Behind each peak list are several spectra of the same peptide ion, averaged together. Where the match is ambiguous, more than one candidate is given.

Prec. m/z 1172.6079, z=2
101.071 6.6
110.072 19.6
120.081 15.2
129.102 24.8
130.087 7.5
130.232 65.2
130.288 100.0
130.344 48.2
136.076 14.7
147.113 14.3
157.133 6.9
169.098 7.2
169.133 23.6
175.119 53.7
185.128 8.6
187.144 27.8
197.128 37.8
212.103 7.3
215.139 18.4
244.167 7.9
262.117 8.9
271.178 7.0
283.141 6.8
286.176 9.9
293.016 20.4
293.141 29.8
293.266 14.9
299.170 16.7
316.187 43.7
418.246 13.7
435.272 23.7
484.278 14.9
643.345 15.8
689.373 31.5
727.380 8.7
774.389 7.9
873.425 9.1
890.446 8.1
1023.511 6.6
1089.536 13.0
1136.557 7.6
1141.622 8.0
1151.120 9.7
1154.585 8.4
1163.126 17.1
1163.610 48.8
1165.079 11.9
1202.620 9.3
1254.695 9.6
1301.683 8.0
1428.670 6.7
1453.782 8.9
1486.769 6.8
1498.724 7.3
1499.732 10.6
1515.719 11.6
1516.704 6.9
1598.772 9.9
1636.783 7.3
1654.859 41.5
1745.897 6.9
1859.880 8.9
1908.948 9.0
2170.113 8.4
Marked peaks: {"101.071": "immonium Q", "120.081": "immonium F", "136.076": "immonium Y", "157.133": "a2", "175.119": "y1", "185.128": "b2", "271.178": "y2-17", "418.246": "y3-17", "435.272": "y3", "727.380": "y5", "890.446": "y6", "1089.536": "y8", "1163.610": "parent-18^2", "1202.620": "y9", "1301.683": "y10", "1486.769": "y12", "1654.859": "y14", "2170.113": "b19"}
Interpretation: AIN[Deamidated]FSRPAGQVIAQYYEFLR, probability 95%
Modified residues: deamidation on N3
Elemental formula: C109H162N28O30
Matched intensity: 27%
Order not fixed by the main ion series: A1-I2, N3-R6, P7-A8, G9-Q10, A13-Q14, Y16-E17, F18-L19

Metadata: Organism(s): Escherichia coli. The peptide ions were fragmented by HCD.